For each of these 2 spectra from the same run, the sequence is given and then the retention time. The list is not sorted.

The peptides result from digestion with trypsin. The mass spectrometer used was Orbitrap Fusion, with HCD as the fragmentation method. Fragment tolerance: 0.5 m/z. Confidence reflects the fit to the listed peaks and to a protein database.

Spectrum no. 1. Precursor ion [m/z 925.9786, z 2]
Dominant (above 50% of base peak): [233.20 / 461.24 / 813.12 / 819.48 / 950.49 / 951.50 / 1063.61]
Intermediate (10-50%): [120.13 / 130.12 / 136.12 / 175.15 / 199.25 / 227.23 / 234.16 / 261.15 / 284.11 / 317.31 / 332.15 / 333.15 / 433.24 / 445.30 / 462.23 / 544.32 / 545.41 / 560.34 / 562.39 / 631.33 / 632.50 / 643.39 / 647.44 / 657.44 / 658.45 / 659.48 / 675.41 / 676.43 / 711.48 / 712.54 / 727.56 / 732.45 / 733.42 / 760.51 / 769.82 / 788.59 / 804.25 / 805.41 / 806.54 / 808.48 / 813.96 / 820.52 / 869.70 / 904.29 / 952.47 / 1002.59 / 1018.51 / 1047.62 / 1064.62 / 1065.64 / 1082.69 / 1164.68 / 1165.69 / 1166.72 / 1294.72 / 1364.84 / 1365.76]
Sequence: LLPYAETLMSTWQAAR (prob. 0.99)
Ions assigned:
175.15,y1 +R
317.31,y3 +AA
445.30,y4 +Q
631.33,y5 +W
732.45,y6 +T
819.48,y7 +S
950.49,y8 +M
1063.61,y9 +L
1164.68,y10 +T
647.44,y11 2+ +E
1364.84,y12 +A
813.12,y14 2+ +PY
869.70,y15 2+ +L
227.23,b2 +LL
788.59,b7
199.25,a2
760.51,a7
136.12,imm Y
632.50,y5 iso1
733.42,y6 iso1
820.52,y7 iso1
951.50,y8 iso1
1064.62,y9 iso1
1165.69,y10 iso1
1365.76,y12 iso1
tR = 111.9 min

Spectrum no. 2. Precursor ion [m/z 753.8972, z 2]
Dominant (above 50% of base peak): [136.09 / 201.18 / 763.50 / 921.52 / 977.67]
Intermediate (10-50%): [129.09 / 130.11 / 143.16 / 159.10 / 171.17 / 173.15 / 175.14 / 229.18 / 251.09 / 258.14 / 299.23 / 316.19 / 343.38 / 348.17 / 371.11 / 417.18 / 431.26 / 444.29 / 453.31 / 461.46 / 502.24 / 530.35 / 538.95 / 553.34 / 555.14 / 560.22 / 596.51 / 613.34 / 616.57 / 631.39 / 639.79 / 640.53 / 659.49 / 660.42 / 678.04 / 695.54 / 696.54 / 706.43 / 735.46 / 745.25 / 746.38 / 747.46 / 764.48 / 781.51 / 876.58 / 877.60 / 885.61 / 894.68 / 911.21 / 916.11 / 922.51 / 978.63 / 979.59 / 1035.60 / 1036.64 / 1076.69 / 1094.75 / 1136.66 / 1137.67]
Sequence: DLSDVTLGQFAGKR (prob. 0.99)
Ions assigned:
175.14,y1 +R
706.43,y6
763.50,y7 +G
876.58,y8 +L
977.67,y9 +T
1076.69,y10 +V
538.95,y10 2+
596.51,y11 2+ +D
696.54,y13 2+ +LS
229.18,b2 +DL
316.19,b3 +S
530.35,b5 +DV
631.39,b6 +T
613.34,b6-H2O
201.18,a2
502.24,a5
431.26,b4 or y4
745.25,precursor-H2O 2+
764.48,y7 iso1
877.60,y8 iso1
978.63,y9 iso1
tR = 72.8 min